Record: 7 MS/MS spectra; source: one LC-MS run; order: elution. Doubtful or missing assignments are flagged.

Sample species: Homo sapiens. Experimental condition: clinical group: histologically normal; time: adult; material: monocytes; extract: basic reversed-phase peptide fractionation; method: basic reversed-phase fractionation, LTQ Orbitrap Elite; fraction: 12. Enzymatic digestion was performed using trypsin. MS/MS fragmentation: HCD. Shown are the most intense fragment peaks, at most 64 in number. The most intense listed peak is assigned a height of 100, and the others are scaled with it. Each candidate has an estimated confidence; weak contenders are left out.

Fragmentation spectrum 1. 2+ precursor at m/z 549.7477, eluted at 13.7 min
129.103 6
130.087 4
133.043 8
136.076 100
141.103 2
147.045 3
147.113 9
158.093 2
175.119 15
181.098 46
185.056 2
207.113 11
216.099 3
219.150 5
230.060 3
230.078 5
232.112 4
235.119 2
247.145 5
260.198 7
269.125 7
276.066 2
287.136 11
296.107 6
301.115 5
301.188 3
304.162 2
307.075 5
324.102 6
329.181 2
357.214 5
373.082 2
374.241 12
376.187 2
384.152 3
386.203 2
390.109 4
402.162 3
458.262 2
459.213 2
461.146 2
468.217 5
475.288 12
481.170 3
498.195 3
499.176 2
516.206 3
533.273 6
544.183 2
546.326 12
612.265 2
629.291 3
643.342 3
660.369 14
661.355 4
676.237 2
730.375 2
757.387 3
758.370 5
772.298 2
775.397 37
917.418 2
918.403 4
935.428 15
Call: YC(cam)N(deam)NATNLK (prob. 80%); or YC(cam)NN(deam)ATNLK (prob. 15%)
Organism: Homo sapiens
Neutral mass: 1097.481 Da
What each peak is for the first candidate: y1 = 147.11, y2 = 260.20, y3 = 374.24, y4 = 475.29, y5 = 546.33, y6 = 660.37, y7 = 775.40, y8 = 935.43, y8(2+) = 468.22, b2 = 324.10, y1-H2O = 129.10, y1-NH3 = 130.09, y3-NH3 = 357.21, y4-NH3 = 458.26, y6-NH3 = 643.34, y7-H2O = 757.39, y7-NH3 = 758.37, y8-H2O = 917.42, y8-NH3 = 918.40, y8-H2O(2+) = 459.21, a2 = 296.11, TN internal = 216.10, N(deam)N internal = 230.08, NAT-H2O internal = 269.13, C(cam)N(deam) internal = 276.07, NAT internal = 287.14, N(deam)NA internal = 301.12, TNL internal = 329.18, C(cam)N(deam)N internal = 390.11, N(deam)NAT internal = 402.16, C(cam)N(deam)NA internal = 461.15, immonium C(cam) = 133.04, immonium Y = 136.08

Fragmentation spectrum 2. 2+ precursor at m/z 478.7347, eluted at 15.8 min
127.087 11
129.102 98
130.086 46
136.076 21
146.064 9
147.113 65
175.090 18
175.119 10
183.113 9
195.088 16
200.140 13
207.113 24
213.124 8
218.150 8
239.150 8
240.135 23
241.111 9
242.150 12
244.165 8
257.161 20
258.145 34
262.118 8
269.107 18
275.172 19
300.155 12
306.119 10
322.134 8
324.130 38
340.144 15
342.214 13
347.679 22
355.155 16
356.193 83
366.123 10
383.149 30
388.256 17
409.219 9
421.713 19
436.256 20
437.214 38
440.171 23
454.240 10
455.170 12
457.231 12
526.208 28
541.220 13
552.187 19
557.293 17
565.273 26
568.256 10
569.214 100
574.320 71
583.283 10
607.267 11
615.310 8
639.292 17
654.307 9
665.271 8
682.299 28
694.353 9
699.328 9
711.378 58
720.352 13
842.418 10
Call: (carb)-AMHGELQK (prob. 99%)
Molecular formula: C39H65N13O13S
Precursor mass error: +0.3 ppm
Backbone bonds with an ion: 7 of 7
Organism: Homo sapiens
Neutral mass: 955.455 Da
What each peak is: y1 = 147.11, y2 = 275.17, y3 = 388.26, y5 = 574.32, y6 = 711.38, y6(2+) = 356.19, y7 = 842.42, y7(2+) = 421.71, b3 = 383.15, b4 = 440.17, b5 = 569.21, b6 = 682.30, y1-H2O = 129.10, y1-NH3 = 130.09, y2-H2O = 257.16, y2-NH3 = 258.15, y5-NH3 = 557.29, y6-NH3 = 694.35, y6-NH3(2+) = 347.68, a3 = 355.16, a5 = 541.22, a6 = 654.31, HG internal = 195.09, MH-CO internal = 241.11, LQ internal = 242.15, MH internal = 269.11, GEL internal = 300.16, HGE-H2O internal = 306.12, HGE internal = 324.13, HGEL internal = 437.21, MHGE internal = 455.17

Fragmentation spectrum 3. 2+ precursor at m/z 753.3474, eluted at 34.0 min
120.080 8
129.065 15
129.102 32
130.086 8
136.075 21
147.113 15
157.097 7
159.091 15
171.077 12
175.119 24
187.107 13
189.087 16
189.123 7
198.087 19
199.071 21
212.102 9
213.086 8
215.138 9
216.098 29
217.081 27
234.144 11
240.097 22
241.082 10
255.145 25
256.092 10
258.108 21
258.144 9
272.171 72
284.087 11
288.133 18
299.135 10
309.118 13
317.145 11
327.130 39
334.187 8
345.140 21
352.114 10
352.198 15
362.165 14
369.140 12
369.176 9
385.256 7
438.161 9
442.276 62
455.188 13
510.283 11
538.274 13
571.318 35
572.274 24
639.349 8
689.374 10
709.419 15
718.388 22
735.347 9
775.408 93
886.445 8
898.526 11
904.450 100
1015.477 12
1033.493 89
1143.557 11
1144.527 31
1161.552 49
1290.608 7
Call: AGSEQEEGFEGLPR (prob. 99%)
Molecular formula: C63H96N18O25
Precursor mass error: +0.6 ppm
Backbone bonds with an ion: 12 of 13
Organism: Homo sapiens
Neutral mass: 1504.680 Da
What each peak is: y1 = 175.12, y2 = 272.17, y3 = 385.26, y4 = 442.28, y5 = 571.32, y6 = 718.39, y7 = 775.41, y8 = 904.45, y9 = 1033.49, y10 = 1161.55, b2 = 129.07, b3 = 216.10, b4 = 345.14, y2-NH3 = 255.15, y8-H2O = 886.45, y9-H2O = 1015.48, y10-NH3 = 1144.53, y10-H2O(2+) = 572.27, b3-H2O = 198.09, b4-H2O = 327.13, b5-H2O = 455.19, a4 = 317.15, SE-CO internal = 189.09, SE-H2O internal = 199.07, SE internal = 217.08, EQ-H2O internal = 240.10, EQ internal = 258.11, immonium F = 120.08

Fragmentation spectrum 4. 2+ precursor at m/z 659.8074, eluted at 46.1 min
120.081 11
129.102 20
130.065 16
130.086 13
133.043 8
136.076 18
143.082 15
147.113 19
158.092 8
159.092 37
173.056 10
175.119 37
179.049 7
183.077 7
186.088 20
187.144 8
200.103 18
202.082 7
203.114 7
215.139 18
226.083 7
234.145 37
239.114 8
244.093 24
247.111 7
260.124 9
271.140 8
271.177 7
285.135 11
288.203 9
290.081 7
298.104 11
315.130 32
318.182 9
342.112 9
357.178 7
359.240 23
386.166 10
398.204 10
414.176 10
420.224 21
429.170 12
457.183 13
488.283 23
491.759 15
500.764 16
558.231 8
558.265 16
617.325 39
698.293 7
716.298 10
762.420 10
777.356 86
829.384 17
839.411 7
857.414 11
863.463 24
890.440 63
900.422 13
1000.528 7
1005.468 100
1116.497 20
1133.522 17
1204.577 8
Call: (carb)-AAQDLC(cam)EEALR (prob. 99%)
Molecular formula: C52H87N17O21S
Precursor mass error: +1.5 ppm
Backbone bonds with an ion: 9 of 10
Organism: Homo sapiens
Neutral mass: 1317.600 Da
What each peak is: y1 = 175.12, y2 = 288.20, y3 = 359.24, y4 = 488.28, y5 = 617.33, y6 = 777.36, y7 = 890.44, y8 = 1005.47, y9 = 1133.52, b2 = 186.09, b4 = 429.17, y2-NH3 = 271.18, y9-NH3 = 1116.50, y9-H2O(2+) = 558.27, a2 = 158.09, AQ internal = 200.10, QD internal = 244.09, C(cam)E internal = 290.08, AQD internal = 315.13, QDL internal = 357.18, immonium C(cam) = 133.04

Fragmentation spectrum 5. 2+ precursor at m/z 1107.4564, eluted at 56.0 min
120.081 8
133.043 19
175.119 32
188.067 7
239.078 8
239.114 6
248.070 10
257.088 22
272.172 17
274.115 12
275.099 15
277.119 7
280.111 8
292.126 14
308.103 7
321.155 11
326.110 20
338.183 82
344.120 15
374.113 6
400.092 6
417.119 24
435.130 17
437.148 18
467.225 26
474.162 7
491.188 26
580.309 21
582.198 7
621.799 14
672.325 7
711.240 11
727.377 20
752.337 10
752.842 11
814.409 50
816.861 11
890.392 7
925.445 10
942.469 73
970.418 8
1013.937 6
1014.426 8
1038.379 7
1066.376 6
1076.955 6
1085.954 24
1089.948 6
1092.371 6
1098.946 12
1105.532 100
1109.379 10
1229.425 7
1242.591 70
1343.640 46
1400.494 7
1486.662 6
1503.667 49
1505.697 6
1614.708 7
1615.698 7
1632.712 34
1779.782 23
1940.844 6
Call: (carb)-GSSC(cam)FEC(cam)THYQSFLEYR (prob. 99%)
Molecular formula: C95H132N26O32S2
Precursor mass error: +1.8 ppm
Backbone bonds with an ion: 15 of 16
Organism: Homo sapiens
Neutral mass: 2212.898 Da
What each peak is: y1 = 175.12, y2 = 338.18, y3 = 467.23, y4 = 580.31, y5 = 727.38, y6 = 814.41, y7 = 942.47, y8 = 1105.53, y9 = 1242.59, y9(2+) = 621.80, y10 = 1343.64, y10(2+) = 672.33, y11 = 1503.67, y11(2+) = 752.34, y12 = 1632.71, y12(2+) = 816.86, y13 = 1779.78, y13(2+) = 890.39, y14(2+) = 970.42, b2 = 188.07, b3 = 275.10, b4 = 435.13, b5 = 582.20, b6 = 711.24, b9 = 1109.38, b11 = 1400.49, y2-NH3 = 321.16, y7-NH3 = 925.45, y12-H2O = 1614.71, y12-NH3 = 1615.70, b3-H2O = 257.09, b4-H2O = 417.12, prec-NH3(2+) = 1098.95, TH internal = 239.11, SC(cam) internal = 248.07, FE internal = 277.12, C(cam)FE internal = 437.15, immonium F = 120.08, immonium C(cam) = 133.04, y11(2+) 13C = 752.84

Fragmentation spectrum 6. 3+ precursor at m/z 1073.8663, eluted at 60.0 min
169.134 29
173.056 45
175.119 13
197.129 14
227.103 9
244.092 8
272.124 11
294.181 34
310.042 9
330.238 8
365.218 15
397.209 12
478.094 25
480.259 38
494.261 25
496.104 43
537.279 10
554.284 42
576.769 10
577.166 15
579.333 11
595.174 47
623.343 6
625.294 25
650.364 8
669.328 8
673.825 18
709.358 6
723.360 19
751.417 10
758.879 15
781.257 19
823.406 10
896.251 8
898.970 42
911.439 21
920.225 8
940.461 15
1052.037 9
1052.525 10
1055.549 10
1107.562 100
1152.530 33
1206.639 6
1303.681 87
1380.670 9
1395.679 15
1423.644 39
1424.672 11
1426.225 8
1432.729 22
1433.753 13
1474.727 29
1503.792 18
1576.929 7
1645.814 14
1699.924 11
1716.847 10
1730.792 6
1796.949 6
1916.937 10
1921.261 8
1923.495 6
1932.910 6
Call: (carb)-EVPGSEAARPEQEPPVAEPVPVC(cam)TIFSQR (prob. 99%)
Molecular formula: C139H219N39O47S
Precursor mass error: +3.2 ppm
Backbone bonds with an ion: 15 of 28
Organism: Homo sapiens
Neutral mass: 3218.577 Da
What each peak is: y1 = 175.12, y4 = 537.28, y5 = 650.36, y6 = 751.42, y7 = 911.44, y9 = 1107.56, y9(2+) = 554.28, y10 = 1206.64, y11 = 1303.68, y12 = 1432.73, y13 = 1503.79, y16 = 1796.95, y16(2+) = 898.97, y26(2+) = 1426.23, y27(2+) = 1474.73, b1 = 173.06, b2 = 272.12, b9 = 940.46, b13 = 1423.64, b16 = 1716.85, b18 = 1916.94, VP-CO internal = 169.13, VP internal = 197.13, PE internal = 227.10, PPV internal = 294.18, PPVA internal = 365.22, PVAE internal = 397.21, PPVAE internal = 494.26

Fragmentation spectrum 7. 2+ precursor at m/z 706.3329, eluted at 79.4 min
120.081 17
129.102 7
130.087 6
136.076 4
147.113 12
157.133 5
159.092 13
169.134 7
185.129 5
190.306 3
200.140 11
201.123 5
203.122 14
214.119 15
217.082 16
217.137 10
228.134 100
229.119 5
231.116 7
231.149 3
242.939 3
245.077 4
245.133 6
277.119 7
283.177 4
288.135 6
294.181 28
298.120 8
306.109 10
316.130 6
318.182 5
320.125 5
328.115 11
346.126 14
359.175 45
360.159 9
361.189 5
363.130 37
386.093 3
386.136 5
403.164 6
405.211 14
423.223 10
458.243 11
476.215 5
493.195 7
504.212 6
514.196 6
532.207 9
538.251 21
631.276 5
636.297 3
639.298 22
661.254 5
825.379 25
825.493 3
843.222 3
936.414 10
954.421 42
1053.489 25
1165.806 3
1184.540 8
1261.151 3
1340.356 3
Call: (carb)-ALMVEWTDEFK (prob. 99%)
Molecular formula: C64H94N14O20S
Precursor mass error: +1.6 ppm
Backbone bonds with an ion: 9 of 10
Organism: Homo sapiens
Neutral mass: 1410.651 Da
What each peak is: y1 = 147.11, y2 = 294.18, y3 = 423.22, y4 = 538.25, y5 = 639.30, y6 = 825.38, y7 = 954.42, y8 = 1053.49, y9 = 1184.54, b2 = 228.13, b3 = 359.18, b4 = 458.24, y1-H2O = 129.10, y1-NH3 = 130.09, y3-H2O = 405.21, y7-H2O = 936.41, a2 = 200.14, VE-CO internal = 201.12, MV-CO internal = 203.12, TD internal = 217.08, LM-CO internal = 217.14, VE internal = 229.12, MV internal = 231.12, DE internal = 245.08, LM internal = 245.13, EF internal = 277.12, WT internal = 288.14, EW-H2O internal = 298.12, EW internal = 316.13, TDE-H2O internal = 328.12, TDE internal = 346.13, MVE internal = 360.16, WTD internal = 403.16, TDEF internal = 493.20, EWTD internal = 532.21, immonium F = 120.08, immonium W = 159.09